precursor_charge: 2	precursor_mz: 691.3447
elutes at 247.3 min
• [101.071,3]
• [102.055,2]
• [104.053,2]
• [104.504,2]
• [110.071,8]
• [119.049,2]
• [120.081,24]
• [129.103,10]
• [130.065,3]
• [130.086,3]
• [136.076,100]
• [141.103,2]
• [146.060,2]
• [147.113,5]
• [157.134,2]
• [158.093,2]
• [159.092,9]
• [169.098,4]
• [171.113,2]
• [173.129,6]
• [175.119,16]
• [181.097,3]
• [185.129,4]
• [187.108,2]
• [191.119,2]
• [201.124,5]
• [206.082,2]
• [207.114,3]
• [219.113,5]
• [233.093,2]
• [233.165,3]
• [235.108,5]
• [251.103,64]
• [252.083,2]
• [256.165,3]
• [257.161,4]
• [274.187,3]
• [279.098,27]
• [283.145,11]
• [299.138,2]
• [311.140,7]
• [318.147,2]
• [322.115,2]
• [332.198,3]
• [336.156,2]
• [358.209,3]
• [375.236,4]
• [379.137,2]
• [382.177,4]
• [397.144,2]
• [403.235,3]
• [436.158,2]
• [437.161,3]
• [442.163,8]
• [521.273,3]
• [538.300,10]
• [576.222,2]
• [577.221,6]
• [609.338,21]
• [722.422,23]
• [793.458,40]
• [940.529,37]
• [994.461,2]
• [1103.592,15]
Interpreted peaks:
y1 +R 175.119
y2 +V 274.187
y3 +T 375.236
y4 +Y 538.300
y5 +A 609.338
y6 +L 722.422
y7 +A 793.458
y8 +F 940.529
y9 +Y 1103.592
b2 +DY 279.098
b3 +Y 442.163
y1-NH3 158.093
y2-NH3 257.161
y3-NH3 358.209
y4-NH3 521.273
a2 251.103
int AL-CO 157.134
int TV-CO 173.129
int AL 185.129
int FA-CO 191.119
int TV 201.124
int AY-CO 207.114
int FA 219.113
int AY 235.108
int ALA 256.165
int YF-CO 283.145
int YF 311.140
int AYT-H2O 318.147
int FAL 332.198
int AYT 336.156
int YFA 382.177
int FALA 403.235
Imm-F 120.081
Imm-Y 136.076
Assignment: DYYFALAYTVR (0.99)
Mods: none
Monoisotopic mass: 1380.6714 Da
Cleavages seen: 9 of 10
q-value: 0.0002
Neutral mass: 1380.675 Da

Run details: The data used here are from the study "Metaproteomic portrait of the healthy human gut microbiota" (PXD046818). Sample details: organism: human gut metagenome; material: feces; clinical group: healthy. Protease used: trypsin. Which instrument and fragmentation? orbitrap and HCD.